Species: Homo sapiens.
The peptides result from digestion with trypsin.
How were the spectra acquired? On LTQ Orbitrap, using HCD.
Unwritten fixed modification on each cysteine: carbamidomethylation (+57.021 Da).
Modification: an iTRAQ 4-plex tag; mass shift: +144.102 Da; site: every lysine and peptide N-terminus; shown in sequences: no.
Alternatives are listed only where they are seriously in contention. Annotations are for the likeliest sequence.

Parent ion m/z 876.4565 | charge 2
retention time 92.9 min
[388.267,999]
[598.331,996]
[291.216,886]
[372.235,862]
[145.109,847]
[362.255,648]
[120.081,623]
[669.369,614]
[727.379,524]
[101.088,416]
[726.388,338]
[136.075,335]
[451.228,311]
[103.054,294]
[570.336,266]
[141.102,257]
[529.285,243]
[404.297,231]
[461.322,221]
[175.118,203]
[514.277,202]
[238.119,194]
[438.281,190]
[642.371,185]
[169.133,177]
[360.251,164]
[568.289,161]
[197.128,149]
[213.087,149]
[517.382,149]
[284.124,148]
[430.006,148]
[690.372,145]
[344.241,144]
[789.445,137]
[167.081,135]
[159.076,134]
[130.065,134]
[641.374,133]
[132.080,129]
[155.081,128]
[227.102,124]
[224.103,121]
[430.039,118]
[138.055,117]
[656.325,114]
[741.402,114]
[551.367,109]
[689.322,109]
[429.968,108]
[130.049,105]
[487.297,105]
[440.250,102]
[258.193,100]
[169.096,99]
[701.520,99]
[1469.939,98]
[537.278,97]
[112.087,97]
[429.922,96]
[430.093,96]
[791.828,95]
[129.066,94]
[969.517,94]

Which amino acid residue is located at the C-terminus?
Arginine (R)

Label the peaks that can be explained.
Imm-R-NH3 = 112.09, Imm-F = 120.08, Imm-Y = 136.08, cleaved tag = 145.11, y1 = 175.12, b1 = 258.19, internal GPE = 284.12, a3 = 344.24, b3 = 372.24, y3 = 451.23, a5 = 570.34, b5 = 598.33, a6 = 641.37, b6 = 669.37, b7 = 726.39, y5 = 727.38

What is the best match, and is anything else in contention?
LGGPEAGLGEYLFER, probability 99%